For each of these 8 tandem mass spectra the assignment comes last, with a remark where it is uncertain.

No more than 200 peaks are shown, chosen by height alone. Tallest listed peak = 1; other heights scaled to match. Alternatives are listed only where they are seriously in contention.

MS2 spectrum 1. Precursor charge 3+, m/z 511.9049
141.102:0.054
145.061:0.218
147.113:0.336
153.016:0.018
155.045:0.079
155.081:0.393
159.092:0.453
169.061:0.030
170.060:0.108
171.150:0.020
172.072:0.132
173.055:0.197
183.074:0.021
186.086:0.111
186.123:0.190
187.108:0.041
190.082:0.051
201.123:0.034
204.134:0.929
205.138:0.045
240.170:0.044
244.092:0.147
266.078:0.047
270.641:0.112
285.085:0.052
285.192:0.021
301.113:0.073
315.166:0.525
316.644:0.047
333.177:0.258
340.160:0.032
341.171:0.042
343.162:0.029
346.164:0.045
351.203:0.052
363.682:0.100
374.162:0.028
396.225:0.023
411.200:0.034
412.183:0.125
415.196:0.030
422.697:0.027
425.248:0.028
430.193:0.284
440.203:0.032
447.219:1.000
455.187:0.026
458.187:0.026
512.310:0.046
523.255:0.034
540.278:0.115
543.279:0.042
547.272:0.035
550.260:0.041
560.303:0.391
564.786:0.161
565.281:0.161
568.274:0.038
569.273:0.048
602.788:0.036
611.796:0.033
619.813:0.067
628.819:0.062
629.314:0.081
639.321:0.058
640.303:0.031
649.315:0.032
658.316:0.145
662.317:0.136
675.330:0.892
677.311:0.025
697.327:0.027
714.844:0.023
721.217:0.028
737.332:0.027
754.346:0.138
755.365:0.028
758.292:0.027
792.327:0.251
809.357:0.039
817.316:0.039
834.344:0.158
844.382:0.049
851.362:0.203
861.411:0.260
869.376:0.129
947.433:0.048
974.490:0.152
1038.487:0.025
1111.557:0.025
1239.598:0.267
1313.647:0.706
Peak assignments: -
Peptide call: unidentified

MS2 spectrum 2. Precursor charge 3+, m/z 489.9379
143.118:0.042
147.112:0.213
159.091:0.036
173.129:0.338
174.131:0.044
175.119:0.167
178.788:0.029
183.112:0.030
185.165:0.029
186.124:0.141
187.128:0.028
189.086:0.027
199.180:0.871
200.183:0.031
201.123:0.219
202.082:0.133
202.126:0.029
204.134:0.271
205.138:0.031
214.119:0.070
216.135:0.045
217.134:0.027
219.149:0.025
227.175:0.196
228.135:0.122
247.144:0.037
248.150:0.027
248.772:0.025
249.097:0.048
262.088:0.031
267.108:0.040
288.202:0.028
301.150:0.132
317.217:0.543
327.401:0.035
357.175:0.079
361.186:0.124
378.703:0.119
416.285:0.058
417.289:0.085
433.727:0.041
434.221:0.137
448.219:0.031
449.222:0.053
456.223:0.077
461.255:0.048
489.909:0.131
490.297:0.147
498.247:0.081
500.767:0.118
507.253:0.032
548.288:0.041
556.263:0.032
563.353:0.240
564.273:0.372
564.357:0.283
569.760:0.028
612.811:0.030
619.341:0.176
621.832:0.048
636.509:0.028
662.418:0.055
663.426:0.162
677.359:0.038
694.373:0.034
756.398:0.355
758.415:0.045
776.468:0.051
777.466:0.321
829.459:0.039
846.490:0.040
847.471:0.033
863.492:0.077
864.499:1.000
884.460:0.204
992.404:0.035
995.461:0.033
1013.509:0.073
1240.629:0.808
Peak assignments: -
Peptide call: unknown

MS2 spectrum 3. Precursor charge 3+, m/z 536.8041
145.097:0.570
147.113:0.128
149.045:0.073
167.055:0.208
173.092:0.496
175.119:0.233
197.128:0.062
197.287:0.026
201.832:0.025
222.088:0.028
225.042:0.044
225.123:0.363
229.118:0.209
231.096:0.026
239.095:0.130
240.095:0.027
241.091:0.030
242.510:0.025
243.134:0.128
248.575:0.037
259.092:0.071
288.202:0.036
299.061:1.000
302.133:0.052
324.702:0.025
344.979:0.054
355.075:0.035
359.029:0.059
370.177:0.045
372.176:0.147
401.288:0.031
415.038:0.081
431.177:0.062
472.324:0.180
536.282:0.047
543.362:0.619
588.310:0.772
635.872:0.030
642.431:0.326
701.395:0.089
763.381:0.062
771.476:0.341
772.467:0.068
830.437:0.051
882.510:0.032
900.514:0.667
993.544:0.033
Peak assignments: -
Peptide call: no reliable match

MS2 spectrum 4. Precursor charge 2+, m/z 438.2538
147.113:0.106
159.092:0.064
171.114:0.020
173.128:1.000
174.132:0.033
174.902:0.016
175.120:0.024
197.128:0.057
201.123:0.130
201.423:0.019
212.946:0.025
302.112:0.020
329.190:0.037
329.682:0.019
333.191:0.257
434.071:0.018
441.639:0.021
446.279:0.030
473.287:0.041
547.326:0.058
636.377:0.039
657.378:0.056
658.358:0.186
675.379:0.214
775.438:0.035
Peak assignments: 147.11 (y1+ +K), 333.19 (y2+ +W), 446.28 (y3+ +I), 547.33 (y4+ +T), 675.38 (y5+ +Q), 201.12 (b2+ +SL), 657.38 (y5-H2O+), 658.36 (y5-NH3+), 329.19 (y5-H2O++), 329.68 (y5-NH3++), 173.13 (a2+), 159.09 (imm W), 174.13 (a2+ M+1)
Peptide call: SLQTIWK [probable, 90%]
Molecular formula: C41H66N10O11; Bonds covered: 5 of 6

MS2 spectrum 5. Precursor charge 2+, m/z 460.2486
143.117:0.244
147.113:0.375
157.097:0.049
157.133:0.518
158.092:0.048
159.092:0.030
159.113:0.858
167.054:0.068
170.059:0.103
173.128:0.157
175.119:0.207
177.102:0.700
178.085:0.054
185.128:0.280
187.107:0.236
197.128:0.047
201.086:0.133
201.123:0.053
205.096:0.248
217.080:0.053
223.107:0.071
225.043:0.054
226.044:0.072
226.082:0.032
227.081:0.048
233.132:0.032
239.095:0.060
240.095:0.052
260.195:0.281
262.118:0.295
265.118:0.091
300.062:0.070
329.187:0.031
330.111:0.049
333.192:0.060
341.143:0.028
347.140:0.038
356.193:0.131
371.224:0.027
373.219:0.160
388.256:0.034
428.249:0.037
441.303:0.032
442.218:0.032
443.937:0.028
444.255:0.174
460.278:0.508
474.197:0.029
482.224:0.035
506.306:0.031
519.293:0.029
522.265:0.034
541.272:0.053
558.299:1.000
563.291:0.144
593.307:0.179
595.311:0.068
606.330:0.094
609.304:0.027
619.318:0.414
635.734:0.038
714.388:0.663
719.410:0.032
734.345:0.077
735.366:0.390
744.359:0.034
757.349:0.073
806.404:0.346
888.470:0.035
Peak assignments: 147.11 (y1+ +K), 260.20 (y2+ +L), 388.26 (y3+ +Q), 519.29 (y4+ +M), 606.33 (y5+ +S), 735.37 (y6+ +E), 806.40 (y7+ +A), 185.13 (b2+ +LA), 371.22 (y3-NH3+), 157.13 (a2+), 347.14 (internal SMQ)
Peptide call: LAESMQLK [confident, 98%]
Molecular formula: C39H70N10O13S; Bonds covered: 7 of 7

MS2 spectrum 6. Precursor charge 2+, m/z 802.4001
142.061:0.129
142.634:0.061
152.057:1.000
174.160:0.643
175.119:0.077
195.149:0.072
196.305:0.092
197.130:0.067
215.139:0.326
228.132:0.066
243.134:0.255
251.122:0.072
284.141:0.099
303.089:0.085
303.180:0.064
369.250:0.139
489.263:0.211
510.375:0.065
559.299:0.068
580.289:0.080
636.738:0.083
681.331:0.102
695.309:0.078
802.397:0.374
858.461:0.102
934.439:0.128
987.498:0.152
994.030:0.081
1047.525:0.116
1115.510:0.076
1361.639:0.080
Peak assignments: 175.12 (y1+ +R), 303.18 (y2+ +Q), 559.30 (y4+ +QQ), 858.46 (y6+ +WL), 987.50 (y7+ +E), 1361.64 (y11+), 681.33 (y11++), 243.13 (b2+ +EI), 215.14 (a2+), 802.40 (prec++)
Peptide call: EIGPGYEWLQQQR [likely, 80%]

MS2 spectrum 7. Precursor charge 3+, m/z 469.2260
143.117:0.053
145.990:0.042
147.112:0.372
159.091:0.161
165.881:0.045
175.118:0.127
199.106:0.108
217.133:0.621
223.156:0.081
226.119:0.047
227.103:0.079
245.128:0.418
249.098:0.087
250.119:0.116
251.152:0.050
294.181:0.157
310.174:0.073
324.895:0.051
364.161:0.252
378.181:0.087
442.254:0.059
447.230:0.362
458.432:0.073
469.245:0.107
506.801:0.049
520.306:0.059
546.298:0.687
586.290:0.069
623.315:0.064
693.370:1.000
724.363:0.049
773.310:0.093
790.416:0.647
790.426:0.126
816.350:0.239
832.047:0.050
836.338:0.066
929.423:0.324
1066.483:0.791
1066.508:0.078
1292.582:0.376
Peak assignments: -
Peptide call: no confident match

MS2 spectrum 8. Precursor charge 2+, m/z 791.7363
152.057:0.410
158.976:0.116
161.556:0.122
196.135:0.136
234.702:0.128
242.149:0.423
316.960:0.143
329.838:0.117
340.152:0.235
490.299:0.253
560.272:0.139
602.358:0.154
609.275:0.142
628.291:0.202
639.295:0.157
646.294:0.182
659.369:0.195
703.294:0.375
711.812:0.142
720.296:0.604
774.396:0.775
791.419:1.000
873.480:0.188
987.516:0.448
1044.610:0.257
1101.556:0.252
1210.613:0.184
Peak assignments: -
Peptide call: no reliable match

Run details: Organism of origin: Caenorhabditis elegans. Digestion enzyme: trypsin. Acquisition instrument: Q Exactive. The software merged each recognised isotope cluster into one peak at charge 1.